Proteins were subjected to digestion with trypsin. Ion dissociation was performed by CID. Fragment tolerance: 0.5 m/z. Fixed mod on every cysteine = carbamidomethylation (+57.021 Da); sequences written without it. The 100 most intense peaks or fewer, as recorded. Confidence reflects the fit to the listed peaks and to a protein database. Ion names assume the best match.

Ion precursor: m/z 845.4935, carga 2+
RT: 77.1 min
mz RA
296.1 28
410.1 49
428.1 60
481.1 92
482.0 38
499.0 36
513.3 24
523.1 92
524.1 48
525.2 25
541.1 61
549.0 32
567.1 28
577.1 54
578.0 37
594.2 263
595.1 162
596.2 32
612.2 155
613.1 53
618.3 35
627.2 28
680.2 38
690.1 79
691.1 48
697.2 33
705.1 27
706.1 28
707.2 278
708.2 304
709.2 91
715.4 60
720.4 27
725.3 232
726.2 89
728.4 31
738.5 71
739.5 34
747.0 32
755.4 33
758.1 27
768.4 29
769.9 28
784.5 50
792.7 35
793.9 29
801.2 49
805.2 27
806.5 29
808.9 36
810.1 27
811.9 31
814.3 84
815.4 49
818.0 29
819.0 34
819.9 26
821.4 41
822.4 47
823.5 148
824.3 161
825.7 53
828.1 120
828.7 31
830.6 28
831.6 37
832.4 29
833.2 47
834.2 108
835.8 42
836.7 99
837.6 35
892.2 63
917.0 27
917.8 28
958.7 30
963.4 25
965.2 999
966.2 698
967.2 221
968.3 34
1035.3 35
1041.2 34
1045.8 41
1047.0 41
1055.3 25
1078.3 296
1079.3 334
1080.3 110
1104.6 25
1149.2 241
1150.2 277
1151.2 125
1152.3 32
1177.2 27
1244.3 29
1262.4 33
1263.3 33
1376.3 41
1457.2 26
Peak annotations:
618.3	y6
705.1	y7
965.2	y9
1078.3	y10
1149.2	y11
1262.4	y12
428.1	b4
541.1	b5
612.2	b6
725.3	b7
822.4	b8
410.1	b4-18
523.1	b5-18
594.2	b6-18
707.2	b7-18
708.2	b7-17
805.2	b8-17
1055.3	b10-17
697.2	a7
613.1	b6 iso1
709.2	b7-17 iso1
726.2	b7 iso1
966.2	y9 iso1
1263.3	y12 iso1
Candidates, best first:
#1 ITVNLALPYSSLLASK	99%
Bonds covered: 7 of 15
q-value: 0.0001
Precursor neutral mass: 1688.972 Da
Order not fixed by the main ion series: I1-N4, S11-K16